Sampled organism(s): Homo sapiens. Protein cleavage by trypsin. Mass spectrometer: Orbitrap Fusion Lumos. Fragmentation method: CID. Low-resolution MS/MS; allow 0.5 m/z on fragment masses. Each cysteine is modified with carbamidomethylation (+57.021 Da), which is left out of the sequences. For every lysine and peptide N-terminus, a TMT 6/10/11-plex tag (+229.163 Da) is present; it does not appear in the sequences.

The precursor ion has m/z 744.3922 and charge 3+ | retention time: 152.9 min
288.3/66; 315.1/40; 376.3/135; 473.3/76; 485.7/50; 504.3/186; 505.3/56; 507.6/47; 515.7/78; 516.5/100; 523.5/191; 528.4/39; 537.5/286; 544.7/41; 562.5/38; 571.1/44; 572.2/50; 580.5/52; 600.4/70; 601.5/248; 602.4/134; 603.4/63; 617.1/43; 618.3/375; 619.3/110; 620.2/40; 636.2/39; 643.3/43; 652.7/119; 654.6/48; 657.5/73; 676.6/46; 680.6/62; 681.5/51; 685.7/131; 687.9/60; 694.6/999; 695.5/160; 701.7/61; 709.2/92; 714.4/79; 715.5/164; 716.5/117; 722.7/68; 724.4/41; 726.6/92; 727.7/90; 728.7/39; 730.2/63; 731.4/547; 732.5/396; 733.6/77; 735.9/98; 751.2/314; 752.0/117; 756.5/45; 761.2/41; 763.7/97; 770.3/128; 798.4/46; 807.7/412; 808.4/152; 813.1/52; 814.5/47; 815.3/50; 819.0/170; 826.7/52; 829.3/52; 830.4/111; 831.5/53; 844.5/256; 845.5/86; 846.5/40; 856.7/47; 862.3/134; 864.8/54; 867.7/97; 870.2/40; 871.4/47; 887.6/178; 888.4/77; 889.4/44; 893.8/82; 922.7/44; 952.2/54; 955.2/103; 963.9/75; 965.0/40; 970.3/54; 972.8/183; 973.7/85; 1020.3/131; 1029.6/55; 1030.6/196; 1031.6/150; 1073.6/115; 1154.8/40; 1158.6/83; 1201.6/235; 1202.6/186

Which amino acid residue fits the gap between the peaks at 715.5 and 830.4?
The interval measures 114.9 and matches aspartate (D), residue mass 115.0.

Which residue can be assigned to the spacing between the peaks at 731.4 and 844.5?
That is a gap of 113.1, so it matches leucine or isoleucine (L/I) (residue mass 113.1).

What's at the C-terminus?
Arginine (R).

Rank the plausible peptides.
GDTVIDGWQWLINDTLR - confident

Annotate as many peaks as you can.
694.6,b10++
731.4,y6
807.7,b12++
618.3,y5
751.2,b11++
537.5,b8++
844.5,y7
601.5,b9++
1201.6,b9
1030.6,y8
504.3,y4
1202.6,b9 13C
972.8,b15++
887.6,b7
715.5,b5
1031.6,y8 13C
1073.6,b8
830.4,b6
619.3,y5 13C
845.5,y7 13C
1158.6,y9
714.4,y6-NH3
888.4,b7 13C
600.4,y5-H2O
288.3,y2
505.3,y4 13C
831.5,b6 13C

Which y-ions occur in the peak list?
y2, y4, y5, y6, y7, y8 and y9.